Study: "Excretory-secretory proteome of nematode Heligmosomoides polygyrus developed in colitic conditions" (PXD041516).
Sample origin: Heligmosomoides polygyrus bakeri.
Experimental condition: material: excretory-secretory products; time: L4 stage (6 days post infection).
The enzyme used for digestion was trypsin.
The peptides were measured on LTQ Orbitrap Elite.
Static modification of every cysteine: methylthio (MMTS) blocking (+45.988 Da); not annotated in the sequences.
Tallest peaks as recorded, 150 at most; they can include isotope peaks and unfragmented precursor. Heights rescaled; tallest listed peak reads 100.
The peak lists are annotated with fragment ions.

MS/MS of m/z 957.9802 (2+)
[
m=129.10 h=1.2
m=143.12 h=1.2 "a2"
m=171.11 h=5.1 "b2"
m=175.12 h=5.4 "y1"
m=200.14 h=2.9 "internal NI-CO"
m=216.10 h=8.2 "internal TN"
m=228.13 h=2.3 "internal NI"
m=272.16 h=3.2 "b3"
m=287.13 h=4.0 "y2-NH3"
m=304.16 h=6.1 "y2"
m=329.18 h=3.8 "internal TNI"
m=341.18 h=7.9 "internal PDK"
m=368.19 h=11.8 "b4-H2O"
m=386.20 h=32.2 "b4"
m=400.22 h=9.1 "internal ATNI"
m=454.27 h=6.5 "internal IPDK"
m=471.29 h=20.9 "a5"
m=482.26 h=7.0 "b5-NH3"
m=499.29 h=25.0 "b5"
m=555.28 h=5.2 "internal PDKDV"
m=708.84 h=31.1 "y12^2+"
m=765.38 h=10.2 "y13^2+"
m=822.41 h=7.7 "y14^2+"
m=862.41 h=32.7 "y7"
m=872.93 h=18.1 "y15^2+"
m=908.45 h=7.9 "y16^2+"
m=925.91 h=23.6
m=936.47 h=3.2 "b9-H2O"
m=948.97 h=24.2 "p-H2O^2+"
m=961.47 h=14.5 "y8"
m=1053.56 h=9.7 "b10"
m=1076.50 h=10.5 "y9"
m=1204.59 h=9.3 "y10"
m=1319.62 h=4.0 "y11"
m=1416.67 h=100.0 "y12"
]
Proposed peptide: VATNIPDKDVPANFEER
ID confidence: 99%
Molecular formula: C83H131N23O29; Precursor mass error: -1.3 ppm; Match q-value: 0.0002; Protein match: Macrophage migration inhibitory factor (HPBE_LOCUS13691, A0A183FYG9); Species: Heligmosomoides polygyrus; Measured neutral mass: 1913.946 Da